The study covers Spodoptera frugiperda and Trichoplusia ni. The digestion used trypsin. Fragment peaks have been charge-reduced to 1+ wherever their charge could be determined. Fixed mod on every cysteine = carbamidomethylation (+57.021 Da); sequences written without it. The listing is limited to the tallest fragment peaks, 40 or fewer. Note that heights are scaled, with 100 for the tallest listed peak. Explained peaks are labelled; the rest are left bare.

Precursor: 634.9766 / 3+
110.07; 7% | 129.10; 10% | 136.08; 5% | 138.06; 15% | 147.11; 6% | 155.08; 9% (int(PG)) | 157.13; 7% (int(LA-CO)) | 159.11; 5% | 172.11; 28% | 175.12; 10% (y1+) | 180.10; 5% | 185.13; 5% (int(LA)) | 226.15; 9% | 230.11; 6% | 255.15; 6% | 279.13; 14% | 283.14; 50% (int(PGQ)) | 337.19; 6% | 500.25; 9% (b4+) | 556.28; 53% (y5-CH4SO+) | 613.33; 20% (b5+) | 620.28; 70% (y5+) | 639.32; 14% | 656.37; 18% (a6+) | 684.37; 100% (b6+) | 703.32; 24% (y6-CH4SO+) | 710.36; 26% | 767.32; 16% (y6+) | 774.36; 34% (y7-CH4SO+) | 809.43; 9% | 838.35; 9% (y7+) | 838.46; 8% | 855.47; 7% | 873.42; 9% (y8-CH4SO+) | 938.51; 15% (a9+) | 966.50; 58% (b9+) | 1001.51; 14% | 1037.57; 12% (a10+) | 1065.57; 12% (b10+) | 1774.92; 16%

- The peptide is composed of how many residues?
  It contains 17 residues.

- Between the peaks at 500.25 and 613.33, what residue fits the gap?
  It works out to 113.08, which fits leucine or isoleucine (L/I) (residue mass 113.08).

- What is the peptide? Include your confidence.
  DRVELAPGQVAM[+15.9949]PNM[+15.9949]SR
Certainty: high

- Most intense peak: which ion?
  For m/z 684.37, the assignment is b6+: the first 6 residues (DRVELA), charge 1+.

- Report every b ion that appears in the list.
  b4, b5, b6, b9 and b10.

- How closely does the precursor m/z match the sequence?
  The error is -0.4 ppm relative to the theoretical m/z of 634.9769.